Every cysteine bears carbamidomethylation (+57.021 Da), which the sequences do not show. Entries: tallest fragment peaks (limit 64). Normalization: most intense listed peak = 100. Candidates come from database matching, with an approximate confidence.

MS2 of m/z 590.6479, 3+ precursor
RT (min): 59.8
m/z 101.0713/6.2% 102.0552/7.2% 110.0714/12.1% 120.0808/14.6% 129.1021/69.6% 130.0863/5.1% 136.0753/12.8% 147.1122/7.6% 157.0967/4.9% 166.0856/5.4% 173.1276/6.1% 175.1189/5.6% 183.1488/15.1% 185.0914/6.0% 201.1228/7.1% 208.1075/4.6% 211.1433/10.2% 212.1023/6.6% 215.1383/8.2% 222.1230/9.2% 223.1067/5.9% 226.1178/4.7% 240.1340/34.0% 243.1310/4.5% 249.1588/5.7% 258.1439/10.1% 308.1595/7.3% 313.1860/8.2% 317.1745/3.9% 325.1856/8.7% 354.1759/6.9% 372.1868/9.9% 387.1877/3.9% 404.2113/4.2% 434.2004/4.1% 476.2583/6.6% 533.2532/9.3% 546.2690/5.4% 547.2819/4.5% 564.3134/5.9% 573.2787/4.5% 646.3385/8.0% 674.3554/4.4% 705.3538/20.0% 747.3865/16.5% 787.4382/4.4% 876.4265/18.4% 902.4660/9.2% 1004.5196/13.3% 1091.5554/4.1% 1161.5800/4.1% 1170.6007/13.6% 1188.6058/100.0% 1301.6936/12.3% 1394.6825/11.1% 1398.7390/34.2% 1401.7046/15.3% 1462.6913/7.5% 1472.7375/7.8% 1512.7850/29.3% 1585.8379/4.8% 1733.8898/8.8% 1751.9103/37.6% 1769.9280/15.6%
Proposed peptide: EKNPLPSKETIEQEK - 99%
Modified residues: none
Calculated monoisotopic mass: 1768.9207 Da
Error: +0.7 ppm
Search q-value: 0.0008
From protein: Thymosin beta-4 (Tmsb4x, P20065)
Residues: 31-45
Stretches of unproven order: E1-K2, Q13-E14
Fragment matches: 101.07 imm(Q) | 102.06 a1 | 129.10 y1-H2O | 130.09 y1-NH3 | 147.11 y1 | 157.10 int(PS-CO) | 183.15 int(PL-CO) | 185.09 int(PS) | 211.14 int(PL) | 212.10 int(NP) | 215.14 int(TI) | 226.12 b4-H2O^2 | 240.13 b2-H2O | 243.13 int(IE) | 258.14 b2 | 313.19 int(PSK) | 325.19 int(NPL) | 354.18 b3-H2O | 372.19 b3 | 387.19 y3-NH3 | 404.21 y3 | 533.25 y4 | 564.31 b5-H2O | 646.34 y5 | 747.39 y6 | 876.43 y7 | 1004.52 y8 | 1091.56 y9 | 1170.60 y10-H2O | 1188.61 y10 | 1301.69 y11 | 1398.74 y12 | 1512.79 y13 | 1769.93 p

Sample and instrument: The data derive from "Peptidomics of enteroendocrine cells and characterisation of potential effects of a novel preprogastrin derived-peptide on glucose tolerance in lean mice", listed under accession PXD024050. Sample species: Mus musculus. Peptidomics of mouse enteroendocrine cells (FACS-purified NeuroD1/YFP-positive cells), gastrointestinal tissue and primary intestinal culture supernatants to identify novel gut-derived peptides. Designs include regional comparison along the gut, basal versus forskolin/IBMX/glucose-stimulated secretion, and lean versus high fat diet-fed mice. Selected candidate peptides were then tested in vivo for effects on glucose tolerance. Data were acquired on peptides that had not been treated with a protease. What were the spectra measured on? Q Exactive.